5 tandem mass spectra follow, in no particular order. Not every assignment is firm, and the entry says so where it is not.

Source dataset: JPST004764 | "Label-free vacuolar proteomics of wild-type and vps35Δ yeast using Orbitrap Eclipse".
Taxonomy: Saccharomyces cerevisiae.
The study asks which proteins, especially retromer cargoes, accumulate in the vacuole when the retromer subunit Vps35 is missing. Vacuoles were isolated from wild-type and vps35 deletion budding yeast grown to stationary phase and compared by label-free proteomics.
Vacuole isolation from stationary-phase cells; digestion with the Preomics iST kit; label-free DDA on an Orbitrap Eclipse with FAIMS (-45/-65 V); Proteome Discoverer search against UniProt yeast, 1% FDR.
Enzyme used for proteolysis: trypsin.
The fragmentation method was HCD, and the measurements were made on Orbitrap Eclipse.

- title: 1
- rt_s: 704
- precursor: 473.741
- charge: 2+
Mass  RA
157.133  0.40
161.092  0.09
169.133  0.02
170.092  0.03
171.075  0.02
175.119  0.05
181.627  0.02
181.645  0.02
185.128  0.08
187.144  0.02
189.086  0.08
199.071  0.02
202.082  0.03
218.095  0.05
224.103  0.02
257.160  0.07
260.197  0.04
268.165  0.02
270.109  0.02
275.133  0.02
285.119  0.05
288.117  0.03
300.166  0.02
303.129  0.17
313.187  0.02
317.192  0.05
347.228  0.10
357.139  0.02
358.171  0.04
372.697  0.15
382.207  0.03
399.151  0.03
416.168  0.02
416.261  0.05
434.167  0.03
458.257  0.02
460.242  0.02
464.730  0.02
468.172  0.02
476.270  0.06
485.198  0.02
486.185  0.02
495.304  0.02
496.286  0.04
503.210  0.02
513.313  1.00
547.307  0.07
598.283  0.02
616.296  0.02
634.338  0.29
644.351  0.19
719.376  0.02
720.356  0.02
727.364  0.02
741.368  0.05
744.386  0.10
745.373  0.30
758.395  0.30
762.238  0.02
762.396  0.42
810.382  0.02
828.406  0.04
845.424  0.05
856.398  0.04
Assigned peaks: a2 at 161.092, b2-H2O at 171.075, y1 at 175.119, b2 at 189.086, SN internal at 202.082, y5²⁺ at 257.160, PVA internal at 268.165, a3 at 275.133, b3-H2O at 285.119, y3-NH3 at 300.166, b3 at 303.129, y3 at 317.192, y4 at 416.261, b4 at 434.167, y5-NH3 at 496.286, y5 at 513.313, y6 at 644.351, y7-NH3 at 741.368, y7 at 758.395, y8-NH3 at 828.406, y8 at 845.424
Sequence: TSNMPVAAR 99%
PTMs: none
Explained intensity: 47%
Protein match: V-type proton ATPase catalytic subunit A (VMA1, P17255)
Protein's organism: Saccharomyces cerevisiae
Order not shown by the fragments: none

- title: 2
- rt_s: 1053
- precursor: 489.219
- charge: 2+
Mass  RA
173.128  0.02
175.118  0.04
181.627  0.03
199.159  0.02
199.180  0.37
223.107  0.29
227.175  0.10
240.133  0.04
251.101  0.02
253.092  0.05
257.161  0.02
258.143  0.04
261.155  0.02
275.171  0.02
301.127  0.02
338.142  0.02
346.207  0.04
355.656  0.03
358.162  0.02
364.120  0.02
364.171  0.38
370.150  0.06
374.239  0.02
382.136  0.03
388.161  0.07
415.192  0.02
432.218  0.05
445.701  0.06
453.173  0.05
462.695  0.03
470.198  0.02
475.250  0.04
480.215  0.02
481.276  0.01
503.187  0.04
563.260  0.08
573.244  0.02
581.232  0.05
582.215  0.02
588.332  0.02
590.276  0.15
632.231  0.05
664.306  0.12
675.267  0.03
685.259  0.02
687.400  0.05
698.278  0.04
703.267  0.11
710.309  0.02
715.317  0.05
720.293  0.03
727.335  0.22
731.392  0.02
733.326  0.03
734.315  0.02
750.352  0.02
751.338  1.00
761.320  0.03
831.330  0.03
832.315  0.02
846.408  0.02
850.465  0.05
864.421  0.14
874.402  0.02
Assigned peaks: a2 at 223.107, b2 at 251.101, y2-H2O at 257.161, y2-NH3 at 258.143, y2 at 275.171, y3 at 346.207, y6-NH3²⁺ at 355.656, y6²⁺ at 364.171, b3-H2O at 370.150, HDE internal at 382.136, b3 at 388.161, y7²⁺ at 445.701, HDEA internal at 453.173, y4 at 475.250, prec-H2O²⁺ at 480.215, b4 at 503.187, y5-NH3 at 573.244, y5 at 590.276, b5 at 632.231, a6 at 675.267, b6-H2O at 685.259, b6 at 703.267, y6-NH3 at 710.309, y6 at 727.335, b7 at 831.330
Sequence: SYHDEAQK 99%
PTMs: none
Explained intensity: 40%
Protein match: V-type proton ATPase catalytic subunit A (VMA1, P17255)
Protein's organism: Saccharomyces cerevisiae
Order not shown by the fragments: none

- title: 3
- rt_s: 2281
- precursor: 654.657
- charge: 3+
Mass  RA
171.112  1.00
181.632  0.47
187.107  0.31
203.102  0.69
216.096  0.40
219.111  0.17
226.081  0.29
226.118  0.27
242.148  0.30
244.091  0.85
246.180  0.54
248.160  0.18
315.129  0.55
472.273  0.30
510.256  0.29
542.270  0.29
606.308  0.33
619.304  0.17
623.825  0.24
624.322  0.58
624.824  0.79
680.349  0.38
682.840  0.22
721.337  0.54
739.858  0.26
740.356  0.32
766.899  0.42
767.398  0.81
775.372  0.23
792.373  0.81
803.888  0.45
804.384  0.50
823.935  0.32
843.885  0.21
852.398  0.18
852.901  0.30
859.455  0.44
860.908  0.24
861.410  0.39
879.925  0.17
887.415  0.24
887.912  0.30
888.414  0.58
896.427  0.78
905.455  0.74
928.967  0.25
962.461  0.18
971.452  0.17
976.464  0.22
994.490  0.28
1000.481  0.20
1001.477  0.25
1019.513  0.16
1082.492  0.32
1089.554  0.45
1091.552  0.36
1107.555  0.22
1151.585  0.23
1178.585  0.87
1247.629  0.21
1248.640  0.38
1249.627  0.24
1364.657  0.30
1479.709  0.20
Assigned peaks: b2 at 171.112, b3 at 242.148, y2 at 246.180, y6 at 606.308, y12²⁺ at 682.840, y7 at 721.337, y13²⁺ at 739.858, y13²⁺+i at 740.356, y14²⁺ at 775.372, y8 at 792.373, y15²⁺ at 803.888, y15²⁺+i at 804.384, y16-NH3²⁺ at 852.398, y16-NH3²⁺+i at 852.901, y16²⁺ at 860.908, y16²⁺+i at 861.410, y17-H2O²⁺ at 887.415, y17-NH3²⁺ at 887.912, y17-NH3²⁺+i at 888.414, y17²⁺ at 896.427, y9 at 905.455, y10 at 1091.552, y11 at 1178.585, y12 at 1364.657
Sequence: AVANGANWSK[Carboxymethyl]LADSTGDVK 75%

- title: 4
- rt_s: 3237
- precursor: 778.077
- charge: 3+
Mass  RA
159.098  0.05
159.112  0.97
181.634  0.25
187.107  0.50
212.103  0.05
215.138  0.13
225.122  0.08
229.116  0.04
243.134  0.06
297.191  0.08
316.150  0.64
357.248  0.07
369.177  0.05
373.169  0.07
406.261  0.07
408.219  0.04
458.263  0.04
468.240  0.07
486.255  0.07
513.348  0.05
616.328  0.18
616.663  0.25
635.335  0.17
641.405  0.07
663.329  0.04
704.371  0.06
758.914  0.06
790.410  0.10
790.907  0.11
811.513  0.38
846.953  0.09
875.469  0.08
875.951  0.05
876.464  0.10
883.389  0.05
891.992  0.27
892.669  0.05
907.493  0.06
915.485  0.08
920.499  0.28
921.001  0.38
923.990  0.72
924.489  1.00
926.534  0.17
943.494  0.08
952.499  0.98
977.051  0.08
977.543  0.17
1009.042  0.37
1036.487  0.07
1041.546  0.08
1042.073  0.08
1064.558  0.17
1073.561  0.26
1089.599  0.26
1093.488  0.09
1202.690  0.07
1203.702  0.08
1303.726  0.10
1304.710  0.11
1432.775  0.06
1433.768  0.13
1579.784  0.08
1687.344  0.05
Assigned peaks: a2 at 159.112, b2 at 187.107, GPG internal at 212.103, TI internal at 215.138, EL-H2O internal at 225.122, VE internal at 229.116, EL internal at 243.134, b3 at 316.150, y3 at 357.248, y7²⁺ at 406.261, a5 at 458.263, b5-H2O at 468.240, b5 at 486.255, y4 at 513.348, y5 at 641.405, y13²⁺ at 790.410, y13²⁺+i at 790.907, y7 at 811.513, y14²⁺ at 846.953, y15²⁺ at 875.469, y16-CH4SO²⁺ at 891.992, y16-NH3²⁺ at 915.485, y17-CH4SO²⁺ at 920.499, y17-CH4SO²⁺+i at 921.001, y16²⁺ at 923.990, y16²⁺+i at 924.489, y8 at 926.534, y17-H2O²⁺ at 943.494, y17²⁺ at 952.499, y18²⁺ at 1009.042, y19-H2O²⁺ at 1064.558, y19²⁺ at 1073.561, y9 at 1089.599, y10 at 1202.690, y10+i at 1203.702, y11 at 1303.726, y12 at 1432.775
Sequence: SVELGPGLM[Oxidation]ETIYDGIQRPLK 99%
PTMs: oxidation on M9
Explained intensity: 78%
Protein match: V-type proton ATPase catalytic subunit A (VMA1, P17255)
Protein's organism: Saccharomyces cerevisiae
Order not shown by the fragments: S1-V2, G15-I16, P19-K21

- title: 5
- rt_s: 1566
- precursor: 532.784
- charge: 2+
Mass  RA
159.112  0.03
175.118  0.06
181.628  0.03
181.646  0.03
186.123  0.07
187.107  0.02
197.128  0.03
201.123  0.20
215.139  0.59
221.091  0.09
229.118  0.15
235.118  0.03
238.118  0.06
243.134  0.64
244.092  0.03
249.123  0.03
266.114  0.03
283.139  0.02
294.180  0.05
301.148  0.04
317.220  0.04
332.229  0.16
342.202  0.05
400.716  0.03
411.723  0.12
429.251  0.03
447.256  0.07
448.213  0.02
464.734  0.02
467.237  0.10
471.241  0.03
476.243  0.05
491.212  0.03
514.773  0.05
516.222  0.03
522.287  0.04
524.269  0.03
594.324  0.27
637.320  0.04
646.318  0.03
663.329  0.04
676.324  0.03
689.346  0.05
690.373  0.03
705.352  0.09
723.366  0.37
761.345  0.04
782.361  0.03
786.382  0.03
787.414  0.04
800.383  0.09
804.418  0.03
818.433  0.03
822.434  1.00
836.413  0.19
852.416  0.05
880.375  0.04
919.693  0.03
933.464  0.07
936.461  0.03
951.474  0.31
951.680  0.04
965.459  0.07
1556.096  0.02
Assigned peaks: GK internal at 186.123, EV-CO internal at 201.123, a2 at 215.139, EV internal at 229.118, b2 at 243.134, DGK internal at 301.148, y3 at 332.229, b3 at 342.202, y7²⁺ at 411.723, y4 at 447.256, y8-H2O²⁺ at 467.237, b4 at 471.241, y8²⁺ at 476.243, VEFD internal at 491.212, prec-NH3²⁺ at 524.269, y5 at 594.324, y6-H2O at 705.352, y6 at 723.366, y7-H2O at 804.418, y7 at 822.434, y8-H2O at 933.464, y8 at 951.474
Sequence: LEVEFDGKK 99%
PTMs: none
Explained intensity: 72%
Protein match: V-type proton ATPase catalytic subunit A (VMA1, P17255)
Protein's organism: Saccharomyces cerevisiae
Order not shown by the fragments: G7-K9